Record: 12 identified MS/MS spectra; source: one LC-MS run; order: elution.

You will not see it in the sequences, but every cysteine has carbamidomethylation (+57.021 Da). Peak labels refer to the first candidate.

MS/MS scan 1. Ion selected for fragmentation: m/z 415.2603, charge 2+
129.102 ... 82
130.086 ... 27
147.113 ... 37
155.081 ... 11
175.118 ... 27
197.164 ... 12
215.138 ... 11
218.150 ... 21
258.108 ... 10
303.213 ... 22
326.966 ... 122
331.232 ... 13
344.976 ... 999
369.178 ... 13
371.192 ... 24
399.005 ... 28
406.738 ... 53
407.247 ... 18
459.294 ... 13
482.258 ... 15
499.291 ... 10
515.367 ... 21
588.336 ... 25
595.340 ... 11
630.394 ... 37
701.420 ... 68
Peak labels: {"y(1)-H2O": 129.10, "y(1)-NH3": 130.09, "y(1)": 147.11, "y(2)": 218.15, "y(3)": 331.23, "y(4)": 459.29, "b(4)-NH3": 482.26, "b(4)": 499.29, "y(5)": 588.34, "b(5)-NH3": 595.34, "y(6)": 701.42}
Putative peptide: KLEQIAK
Probability correct: 90%
Protein: Ubiquinone biosynthesis accessory factor UbiK (ubiK, Q9KVI3)
Observed mass: 828.506 Da
Residues the ladder does not order: none

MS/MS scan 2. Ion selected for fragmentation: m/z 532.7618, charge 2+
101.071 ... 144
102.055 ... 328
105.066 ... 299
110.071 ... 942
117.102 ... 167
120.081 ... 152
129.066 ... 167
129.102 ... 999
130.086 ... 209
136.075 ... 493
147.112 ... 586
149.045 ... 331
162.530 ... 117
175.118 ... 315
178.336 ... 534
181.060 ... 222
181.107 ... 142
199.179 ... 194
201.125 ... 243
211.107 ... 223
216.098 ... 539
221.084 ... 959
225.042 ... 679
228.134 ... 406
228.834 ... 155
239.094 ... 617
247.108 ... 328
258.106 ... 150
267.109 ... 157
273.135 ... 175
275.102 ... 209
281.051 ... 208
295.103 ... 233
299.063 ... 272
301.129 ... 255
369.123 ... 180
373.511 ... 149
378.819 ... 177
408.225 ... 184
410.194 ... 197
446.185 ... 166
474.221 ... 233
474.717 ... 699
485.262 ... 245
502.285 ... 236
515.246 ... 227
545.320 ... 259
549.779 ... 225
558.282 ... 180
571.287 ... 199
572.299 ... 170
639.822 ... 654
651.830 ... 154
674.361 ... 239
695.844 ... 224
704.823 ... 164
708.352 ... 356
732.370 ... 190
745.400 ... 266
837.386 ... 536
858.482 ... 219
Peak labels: {"imm(Q)": 101.07, "imm(E)": 102.06, "imm(H)": 110.07, "imm(F)": 120.08, "y(1)-H2O": 129.10, "y(1)-NH3": 130.09, "imm(Y)": 136.08, "y(1)": 147.11, "b(2)-NH3": 211.11, "b(2)": 228.13, "y(3)": 408.23, "y(6)-H2O++": 410.19, "y(7)-H2O++": 474.22, "y(7)-NH3++": 474.72, "y(4)": 571.29, "y(5)": 708.35, "y(6)": 837.39}
Putative peptide: VQEHYNFK
Probability correct: 99%
Protein: cyclic-guanylate-specific phosphodiesterase (VC_0658, Q9KU65)
Observed mass: 1063.509 Da
Residues the ladder does not order: V1-Q2, N6-F7

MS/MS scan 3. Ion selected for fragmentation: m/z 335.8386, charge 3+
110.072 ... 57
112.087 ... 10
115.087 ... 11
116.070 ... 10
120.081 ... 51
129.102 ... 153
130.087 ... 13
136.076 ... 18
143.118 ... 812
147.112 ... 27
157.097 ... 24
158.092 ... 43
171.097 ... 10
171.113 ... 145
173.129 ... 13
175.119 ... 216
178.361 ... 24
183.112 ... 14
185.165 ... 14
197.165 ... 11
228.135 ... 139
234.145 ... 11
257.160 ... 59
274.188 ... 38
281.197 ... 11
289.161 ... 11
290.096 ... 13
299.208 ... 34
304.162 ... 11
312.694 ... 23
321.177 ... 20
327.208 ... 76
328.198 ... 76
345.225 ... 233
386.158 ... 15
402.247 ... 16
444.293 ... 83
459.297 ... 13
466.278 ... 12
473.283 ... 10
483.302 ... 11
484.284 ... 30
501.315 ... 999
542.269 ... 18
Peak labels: {"imm(H)": 110.07, "imm(R-NH3)": 112.09, "imm(F)": 120.08, "y(1)-NH3": 158.09, "y(1)": 175.12, "y(2)": 289.16, "b(3)": 386.16, "y(3)": 402.25, "y(4)": 473.28}
Putative peptide: (pyro)-QHHFALNR
Probability correct: 90%
Protein: Uncharacterized protein (VC_1150, Q9KSV6)
Observed mass: 1004.494 Da
Residues the ladder does not order: Q1-H3

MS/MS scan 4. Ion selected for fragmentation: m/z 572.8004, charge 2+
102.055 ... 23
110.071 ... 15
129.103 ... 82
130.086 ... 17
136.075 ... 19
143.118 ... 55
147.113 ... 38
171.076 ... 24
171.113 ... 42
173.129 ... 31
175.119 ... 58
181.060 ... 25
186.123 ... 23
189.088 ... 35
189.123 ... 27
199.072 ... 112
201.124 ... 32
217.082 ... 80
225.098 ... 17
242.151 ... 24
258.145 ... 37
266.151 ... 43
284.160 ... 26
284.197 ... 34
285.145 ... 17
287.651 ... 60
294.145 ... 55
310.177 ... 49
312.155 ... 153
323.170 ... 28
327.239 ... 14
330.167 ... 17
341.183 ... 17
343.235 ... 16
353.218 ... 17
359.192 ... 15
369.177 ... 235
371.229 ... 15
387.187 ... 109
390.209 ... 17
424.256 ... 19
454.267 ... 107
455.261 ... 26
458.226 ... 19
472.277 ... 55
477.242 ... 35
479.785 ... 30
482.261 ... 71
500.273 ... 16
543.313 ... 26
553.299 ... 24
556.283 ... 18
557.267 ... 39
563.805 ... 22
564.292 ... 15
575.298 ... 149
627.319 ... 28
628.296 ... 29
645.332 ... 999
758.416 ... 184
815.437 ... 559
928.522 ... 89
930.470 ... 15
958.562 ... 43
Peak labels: {"a(1)": 102.06, "internal-LG-CO": 143.12, "internal-LG": 171.11, "internal-SL-CO": 173.13, "y(1)": 175.12, "a(2)": 189.09, "b(2)-H2O": 199.07, "internal-SL": 201.12, "b(2)": 217.08, "internal-GIA": 242.15, "internal-SLG": 258.15, "internal-LGI": 284.20, "y(5)++": 287.65, "b(3)-H2O": 312.16, "y(6)++": 323.17, "b(3)": 330.17, "a(4)": 359.19, "b(4)-H2O": 369.18, "internal-SLGI": 371.23, "b(4)": 387.19, "y(3)": 390.21, "a(5)": 472.28, "y(4)": 477.24, "b(5)-H2O": 482.26, "b(5)": 500.27, "b(6)-H2O": 553.30, "y(5)-H2O": 556.28, "y(5)-NH3": 557.27, "prec-NH3++": 564.29, "y(6)-H2O": 627.32, "y(6)": 645.33, "y(7)": 758.42, "y(8)": 815.44, "y(9)": 928.52}
Putative peptide: ESLGIAPSSQR
Probability correct: 99%
Protein: RNA polymerase sigma-54 factor (VC_2529, Q9KP49)
Observed mass: 1143.586 Da
Residues the ladder does not order: E1-S2, S9-Q10

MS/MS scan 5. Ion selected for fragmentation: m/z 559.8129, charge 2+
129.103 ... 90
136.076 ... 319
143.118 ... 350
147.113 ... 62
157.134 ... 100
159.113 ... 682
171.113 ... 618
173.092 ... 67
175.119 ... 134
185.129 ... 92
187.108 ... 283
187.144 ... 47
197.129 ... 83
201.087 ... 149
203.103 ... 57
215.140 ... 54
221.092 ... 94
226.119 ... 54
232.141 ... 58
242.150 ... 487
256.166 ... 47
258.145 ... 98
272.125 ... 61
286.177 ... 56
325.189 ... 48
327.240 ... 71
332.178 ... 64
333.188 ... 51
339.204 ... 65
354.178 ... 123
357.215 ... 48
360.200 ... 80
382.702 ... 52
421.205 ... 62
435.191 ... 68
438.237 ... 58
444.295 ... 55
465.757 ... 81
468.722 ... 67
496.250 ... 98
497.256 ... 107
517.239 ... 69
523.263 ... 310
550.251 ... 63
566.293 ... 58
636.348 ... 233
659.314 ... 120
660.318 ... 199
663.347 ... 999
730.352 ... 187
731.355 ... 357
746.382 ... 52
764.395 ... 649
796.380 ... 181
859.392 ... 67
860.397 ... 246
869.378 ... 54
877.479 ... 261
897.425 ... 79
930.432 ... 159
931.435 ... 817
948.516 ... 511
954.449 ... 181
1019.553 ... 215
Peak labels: {"y(1)-H2O": 129.10, "imm(Y)": 136.08, "a(2)": 143.12, "y(1)": 147.11, "internal-AL-CO": 157.13, "b(2)": 171.11, "internal-AL": 185.13, "internal-LT-CO": 187.14, "internal-LT-H2O": 197.13, "internal-LT": 215.14, "internal-PQ": 226.12, "b(3)": 242.15, "internal-AAL": 256.17, "internal-ALT": 286.18, "y(5)++": 332.18, "internal-PQQ": 354.18, "internal-AALT": 357.22, "y(6)++": 382.70, "y(3)-NH3": 421.21, "y(3)": 438.24, "y(8)-H2O++": 465.76, "internal-PQQY": 517.24, "y(4)": 566.29, "y(5)": 663.35, "y(6)-H2O": 746.38, "y(6)": 764.40, "y(7)": 877.48, "y(8)": 948.52, "y(9)": 1019.55}
Putative peptide: VAALTPQQYK
Probability correct: 99%
Protein: Transcriptional regulator, LuxR family (VC_2702, Q9KNN0)
Observed mass: 1117.611 Da
Residues the ladder does not order: Q8-Y9
Likely interfering peptide: SVAEAYYASR, 2+, precursor 558.77. Ions: y(1) 175.12, b(2) 187.11, b(3) 258.15, y(3) 333.19, y(4) 496.25, y(5) 659.31, y(6) 730.35, y(7) 859.39, y(8) 930.43

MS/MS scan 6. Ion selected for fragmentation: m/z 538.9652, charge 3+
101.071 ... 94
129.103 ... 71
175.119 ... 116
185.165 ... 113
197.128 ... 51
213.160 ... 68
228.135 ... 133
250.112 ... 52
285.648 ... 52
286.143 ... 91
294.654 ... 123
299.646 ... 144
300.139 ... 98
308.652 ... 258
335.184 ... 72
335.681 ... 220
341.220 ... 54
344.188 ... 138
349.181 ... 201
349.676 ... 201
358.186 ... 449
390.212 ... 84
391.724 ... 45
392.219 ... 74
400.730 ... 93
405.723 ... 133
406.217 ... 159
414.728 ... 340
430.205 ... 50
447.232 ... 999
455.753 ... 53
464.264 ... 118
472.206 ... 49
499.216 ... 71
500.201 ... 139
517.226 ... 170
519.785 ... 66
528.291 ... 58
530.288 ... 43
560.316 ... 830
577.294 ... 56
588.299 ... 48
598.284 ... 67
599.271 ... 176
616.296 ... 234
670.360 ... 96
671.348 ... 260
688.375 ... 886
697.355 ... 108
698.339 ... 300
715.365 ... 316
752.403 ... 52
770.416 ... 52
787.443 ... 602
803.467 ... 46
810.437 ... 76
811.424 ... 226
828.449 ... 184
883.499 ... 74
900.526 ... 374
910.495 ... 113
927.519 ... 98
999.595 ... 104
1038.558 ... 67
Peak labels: {"a(1)": 101.07, "y(1)": 175.12, "internal-VI-CO": 185.17, "internal-VI": 213.16, "internal-VQ": 228.14, "b(5)-H2O++": 250.11, "b(6)-H2O++": 299.65, "b(6)-NH3++": 300.14, "b(6)++": 308.65, "internal-IVQ": 341.22, "b(7)-H2O++": 349.18, "b(7)-NH3++": 349.68, "b(7)++": 358.19, "y(3)": 390.21, "b(8)-H2O++": 405.72, "b(8)-NH3++": 406.22, "b(8)++": 414.73, "y(4)-NH3": 430.21, "y(4)": 447.23, "b(9)-NH3++": 455.75, "b(9)++": 464.26, "b(5)-H2O": 499.22, "b(5)-NH3": 500.20, "b(5)": 517.23, "b(10)++": 528.29, "y(5)": 560.32, "a(6)": 588.30, "b(6)-H2O": 598.28, "b(6)-NH3": 599.27, "b(6)": 616.30, "y(6)-H2O": 670.36, "y(6)-NH3": 671.35, "y(6)": 688.38, "b(7)-H2O": 697.36, "b(7)-NH3": 698.34, "b(7)": 715.37, "y(7)-NH3": 770.42, "y(7)": 787.44, "b(8)-H2O": 810.44, "b(8)-NH3": 811.42, "b(8)": 828.45, "y(8)-NH3": 883.50, "y(8)": 900.53, "b(9)-NH3": 910.50, "b(9)": 927.52, "y(9)": 999.60, "b(10)-NH3": 1038.56}
Putative peptide: QGHGHVVIVQIGSQR
Probability correct: 99%
Protein: Chemotaxis protein CheA (VC_2063, Q9KQD7)
Observed mass: 1613.874 Da
Residues the ladder does not order: Q1-H5, S13-Q14

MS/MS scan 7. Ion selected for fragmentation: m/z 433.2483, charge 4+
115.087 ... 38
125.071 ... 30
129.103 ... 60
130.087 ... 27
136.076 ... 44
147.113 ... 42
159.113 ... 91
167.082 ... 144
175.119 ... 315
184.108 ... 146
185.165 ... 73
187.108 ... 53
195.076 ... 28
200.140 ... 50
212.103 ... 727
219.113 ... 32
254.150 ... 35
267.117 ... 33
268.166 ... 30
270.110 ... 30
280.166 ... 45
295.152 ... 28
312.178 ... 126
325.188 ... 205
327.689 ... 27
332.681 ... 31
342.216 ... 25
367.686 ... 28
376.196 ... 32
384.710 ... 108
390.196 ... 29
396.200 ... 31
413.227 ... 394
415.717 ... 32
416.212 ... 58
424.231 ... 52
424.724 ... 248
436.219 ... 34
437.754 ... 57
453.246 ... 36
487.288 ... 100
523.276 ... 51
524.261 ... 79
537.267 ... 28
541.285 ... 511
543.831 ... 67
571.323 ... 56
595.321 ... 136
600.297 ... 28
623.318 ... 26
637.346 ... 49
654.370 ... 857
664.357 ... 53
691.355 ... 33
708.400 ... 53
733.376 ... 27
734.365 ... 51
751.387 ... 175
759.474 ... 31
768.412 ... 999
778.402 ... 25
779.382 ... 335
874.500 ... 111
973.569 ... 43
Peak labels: {"y(1)-H2O": 129.10, "y(1)-NH3": 130.09, "y(1)": 147.11, "a(2)": 159.11, "b(2)": 187.11, "b(3)-H2O": 268.17, "y(7)++": 437.75, "y(8)++": 487.29, "y(9)++": 543.83, "y(6)": 759.47, "y(7)": 874.50, "y(8)": 973.57}
Putative peptide: VSVADTALVDQDKLKK
Probability correct: 90%
Protein: PTS system glucose-specific EIICB component (VC_2013, Q9KQI5)
Observed mass: 1728.964 Da
Residues the ladder does not order: V1-S2, V3-A7, Q11-K15

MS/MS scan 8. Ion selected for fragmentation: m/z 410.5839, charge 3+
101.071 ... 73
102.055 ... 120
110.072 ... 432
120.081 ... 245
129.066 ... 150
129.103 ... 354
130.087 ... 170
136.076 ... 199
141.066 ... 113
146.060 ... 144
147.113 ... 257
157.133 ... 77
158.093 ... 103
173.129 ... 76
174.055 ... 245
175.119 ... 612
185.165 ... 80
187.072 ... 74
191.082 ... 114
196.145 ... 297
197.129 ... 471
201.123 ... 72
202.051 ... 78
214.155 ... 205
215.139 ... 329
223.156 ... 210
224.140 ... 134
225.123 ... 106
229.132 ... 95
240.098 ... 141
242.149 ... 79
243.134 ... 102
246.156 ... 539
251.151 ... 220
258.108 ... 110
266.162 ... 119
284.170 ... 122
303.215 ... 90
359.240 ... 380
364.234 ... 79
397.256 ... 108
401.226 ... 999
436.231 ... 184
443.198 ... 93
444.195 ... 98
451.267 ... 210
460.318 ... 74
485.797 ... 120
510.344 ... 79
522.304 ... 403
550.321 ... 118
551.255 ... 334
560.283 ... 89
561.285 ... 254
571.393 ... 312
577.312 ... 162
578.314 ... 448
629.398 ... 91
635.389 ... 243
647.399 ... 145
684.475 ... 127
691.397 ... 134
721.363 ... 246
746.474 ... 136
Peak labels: {"imm(Q)": 101.07, "imm(E)": 102.06, "imm(H)": 110.07, "y(1)-H2O": 129.10, "y(1)-NH3": 130.09, "y(1)": 147.11, "a(2)": 215.14, "b(2)-H2O": 225.12, "b(2)": 243.13, "y(2)-H2O": 266.16, "y(2)": 284.17, "y(3)": 397.26, "y(8)-NH3++": 485.80, "y(4)": 510.34, "y(9)-NH3++": 550.32, "y(5)": 647.40, "y(6)": 746.47}
Putative peptide: LEQIVHILHK
Probability correct: 99%
Protein: 4-hydroxythreonine-4-phosphate dehydrogenase (pdxA, Q9KUS1)
Observed mass: 1228.730 Da
Residues the ladder does not order: L1-E2, Q3-I4

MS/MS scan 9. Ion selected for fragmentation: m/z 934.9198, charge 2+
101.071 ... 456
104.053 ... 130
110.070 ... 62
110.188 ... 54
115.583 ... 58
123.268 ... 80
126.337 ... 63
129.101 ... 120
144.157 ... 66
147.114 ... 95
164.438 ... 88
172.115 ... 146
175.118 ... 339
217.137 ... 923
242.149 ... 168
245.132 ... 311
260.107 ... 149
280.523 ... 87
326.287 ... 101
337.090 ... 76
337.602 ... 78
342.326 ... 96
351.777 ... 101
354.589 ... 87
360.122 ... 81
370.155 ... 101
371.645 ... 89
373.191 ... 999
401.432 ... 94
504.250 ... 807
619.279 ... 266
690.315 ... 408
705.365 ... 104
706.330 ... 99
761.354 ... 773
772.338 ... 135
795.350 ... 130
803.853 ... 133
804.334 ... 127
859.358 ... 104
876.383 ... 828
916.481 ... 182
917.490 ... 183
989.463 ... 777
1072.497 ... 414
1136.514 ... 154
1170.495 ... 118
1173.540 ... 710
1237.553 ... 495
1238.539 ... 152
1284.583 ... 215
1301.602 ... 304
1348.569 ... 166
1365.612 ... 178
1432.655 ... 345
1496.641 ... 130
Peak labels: {"imm(Q)": 101.07, "imm(M)": 104.05, "y(1)": 175.12, "a(2)": 217.14, "internal-IQ": 242.15, "b(2)": 245.13, "internal-QM": 260.11, "b(3)": 373.19, "y(5)": 504.25, "y(6)": 619.28, "y(7)": 690.32, "y(8)": 761.35, "y(15)-H2O++": 803.85, "y(15)-NH3++": 804.33, "y(9)-NH3": 859.36, "y(9)": 876.38, "y(10)": 989.46, "y(11)-CH4SO": 1072.50, "y(11)": 1136.51, "y(12)": 1237.55, "y(13)-CH4SO": 1301.60, "b(12)-NH3": 1348.57, "y(13)": 1365.61, "y(14)-CH4SO": 1432.66, "y(14)": 1496.64}
Putative peptide: MIQMQTM(ox)LDAADNSGAR
Probability correct: 99%
Protein: Large ribosomal subunit protein uL14 (rplN, Q9KNZ4)
Observed mass: 1867.825 Da
Residues the ladder does not order: M1-I2, N13-A16

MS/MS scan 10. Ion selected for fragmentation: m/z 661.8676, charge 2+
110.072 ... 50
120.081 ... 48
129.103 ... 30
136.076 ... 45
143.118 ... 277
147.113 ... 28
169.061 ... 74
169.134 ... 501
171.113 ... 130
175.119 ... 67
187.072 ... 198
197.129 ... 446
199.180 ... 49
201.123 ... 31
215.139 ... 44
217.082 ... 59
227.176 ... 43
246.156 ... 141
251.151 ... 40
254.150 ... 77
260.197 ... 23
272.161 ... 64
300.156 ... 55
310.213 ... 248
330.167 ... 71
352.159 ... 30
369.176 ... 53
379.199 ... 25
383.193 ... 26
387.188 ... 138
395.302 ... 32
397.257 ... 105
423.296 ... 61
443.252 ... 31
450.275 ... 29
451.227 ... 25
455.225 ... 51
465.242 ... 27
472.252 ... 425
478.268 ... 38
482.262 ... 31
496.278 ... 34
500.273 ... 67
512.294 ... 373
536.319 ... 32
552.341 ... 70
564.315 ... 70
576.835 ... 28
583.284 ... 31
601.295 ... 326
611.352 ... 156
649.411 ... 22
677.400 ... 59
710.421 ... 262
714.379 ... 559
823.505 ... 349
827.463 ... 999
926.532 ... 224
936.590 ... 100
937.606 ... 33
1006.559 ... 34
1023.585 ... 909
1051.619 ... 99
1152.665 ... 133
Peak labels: {"internal-GI-CO": 143.12, "b(2)-H2O": 169.06, "internal-PV-CO": 169.13, "internal-GI": 171.11, "y(1)": 175.12, "b(2)": 187.07, "internal-PV": 197.13, "internal-LL-CO": 199.18, "internal-LL": 227.18, "y(2)": 246.16, "a(3)": 272.16, "b(3)": 300.16, "internal-IPV": 310.21, "b(4)-H2O": 379.20, "internal-IPVL": 423.30, "y(4)-NH3": 455.23, "y(4)": 472.25, "b(5)-H2O": 478.27, "b(5)": 496.28, "y(9)++": 512.29, "internal-PVLLE": 552.34, "y(5)-H2O": 583.28, "y(5)": 601.30, "y(6)": 714.38, "y(7)": 827.46, "y(8)": 926.53, "y(9)-NH3": 1006.56, "y(9)": 1023.59}
Putative peptide: EGIPVLLEPEAR
Probability correct: 99%
Protein: UPF0434 protein VC_1876 (VC_1876, Q9KQX1)
Observed mass: 1321.721 Da
Residues the ladder does not order: E1-G2, P9-E10

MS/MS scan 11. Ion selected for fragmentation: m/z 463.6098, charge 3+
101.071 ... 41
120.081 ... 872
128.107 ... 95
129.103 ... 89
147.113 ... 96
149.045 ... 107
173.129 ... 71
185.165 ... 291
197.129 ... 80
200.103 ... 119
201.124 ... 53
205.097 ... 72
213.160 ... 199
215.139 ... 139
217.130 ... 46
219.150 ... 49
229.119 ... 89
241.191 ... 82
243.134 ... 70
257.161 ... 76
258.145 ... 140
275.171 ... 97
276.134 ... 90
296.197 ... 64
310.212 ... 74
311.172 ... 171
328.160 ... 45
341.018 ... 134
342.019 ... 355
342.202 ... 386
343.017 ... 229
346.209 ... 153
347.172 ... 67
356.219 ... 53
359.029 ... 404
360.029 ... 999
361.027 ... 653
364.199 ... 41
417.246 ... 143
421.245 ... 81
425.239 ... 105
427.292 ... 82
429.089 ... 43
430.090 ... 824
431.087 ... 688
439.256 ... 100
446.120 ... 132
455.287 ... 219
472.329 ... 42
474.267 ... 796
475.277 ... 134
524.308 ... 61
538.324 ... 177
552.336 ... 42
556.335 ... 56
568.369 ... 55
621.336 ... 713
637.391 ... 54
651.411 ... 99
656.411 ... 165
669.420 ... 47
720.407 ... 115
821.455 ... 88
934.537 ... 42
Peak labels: {"imm(Q)": 101.07, "imm(F)": 120.08, "y(1)-H2O": 129.10, "y(1)": 147.11, "a(2)": 185.17, "internal-GAA": 200.10, "b(2)": 213.16, "y(2)-H2O": 257.16, "y(2)-NH3": 258.15, "y(2)": 275.17, "internal-FGA": 276.13, "y(6)++": 311.17, "internal-GAAQ": 328.16, "b(3)": 342.20, "y(3)": 346.21, "internal-FGAA": 347.17, "internal-EIL": 356.22, "y(4)": 417.25, "a(4)": 427.29, "b(4)": 455.29, "y(5)": 474.27, "b(5)": 568.37, "y(6)": 621.34, "b(6)-H2O": 651.41, "b(6)": 669.42, "y(7)": 720.41, "y(8)": 821.46, "y(9)": 934.54}
Putative peptide: LVEILTVFGAAQK
Probability correct: 99%
Protein: Protein phosphatase CheZ (cheZ, A5F6J8)
Observed mass: 1387.808 Da
Residues the ladder does not order: L1-V2

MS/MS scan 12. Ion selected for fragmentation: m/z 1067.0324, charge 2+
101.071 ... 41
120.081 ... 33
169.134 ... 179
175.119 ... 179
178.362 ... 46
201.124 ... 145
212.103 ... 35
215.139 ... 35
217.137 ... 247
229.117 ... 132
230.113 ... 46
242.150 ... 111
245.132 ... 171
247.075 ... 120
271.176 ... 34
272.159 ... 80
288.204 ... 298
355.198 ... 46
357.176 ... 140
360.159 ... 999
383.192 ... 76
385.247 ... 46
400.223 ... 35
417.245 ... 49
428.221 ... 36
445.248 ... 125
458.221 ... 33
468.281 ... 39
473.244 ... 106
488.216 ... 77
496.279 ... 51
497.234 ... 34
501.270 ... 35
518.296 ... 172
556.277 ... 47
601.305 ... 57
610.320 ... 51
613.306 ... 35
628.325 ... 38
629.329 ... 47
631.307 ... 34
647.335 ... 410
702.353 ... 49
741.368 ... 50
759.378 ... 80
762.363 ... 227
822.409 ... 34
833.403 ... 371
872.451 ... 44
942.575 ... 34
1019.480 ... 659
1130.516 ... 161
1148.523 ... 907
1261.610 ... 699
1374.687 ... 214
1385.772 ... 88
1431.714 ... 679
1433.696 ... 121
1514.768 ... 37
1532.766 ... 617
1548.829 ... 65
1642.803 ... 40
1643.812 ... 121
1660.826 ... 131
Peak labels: {"imm(Q)": 101.07, "y(1)": 175.12, "internal-DL-CO": 201.12, "internal-QT-H2O": 212.10, "a(2)": 217.14, "internal-DL": 229.12, "internal-QT": 230.11, "internal-LQ": 242.15, "b(2)": 245.13, "internal-MD": 247.08, "y(2)-NH3": 271.18, "internal-TGL": 272.16, "y(2)": 288.20, "internal-DLQ": 357.18, "b(3)": 360.16, "internal-TGLI": 385.25, "y(3)-NH3": 400.22, "y(3)": 417.25, "a(4)": 445.25, "b(4)": 473.24, "internal-MDLQ": 488.22, "y(4)-NH3": 501.27, "y(4)": 518.30, "b(5)": 601.31, "y(5)-H2O": 629.33, "y(10)++": 631.31, "y(5)": 647.34, "b(6)": 702.35, "b(7)-H2O": 741.37, "b(7)": 759.38, "y(6)": 762.36, "y(14)-NH3++": 822.41, "y(7)": 833.40, "b(8)": 872.45, "y(8)": 1019.48, "y(9)-H2O": 1130.52, "y(9)": 1148.52, "y(10)": 1261.61, "y(11)": 1374.69, "y(12)": 1431.71, "y(13)": 1532.77, "y(14)-H2O": 1642.80, "y(14)-NH3": 1643.81, "y(14)": 1660.83}
Putative peptide: LMDLQTGLIEWADETEIR
Probability correct: 99%
Protein: Penicillin-binding protein activator LpoB (VC_1894, Q9KQV4)
Observed mass: 2132.050 Da
Residues the ladder does not order: L1-M2

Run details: Species sampled: Vibrio cholerae O1 biovar El Tor str. N16961. Conditions of this sample: strain: N16961; material: membrane fraction; fraction: gel band 10. The proteins had been digested by trypsin. The peptides were measured on Orbitrap Fusion Lumos.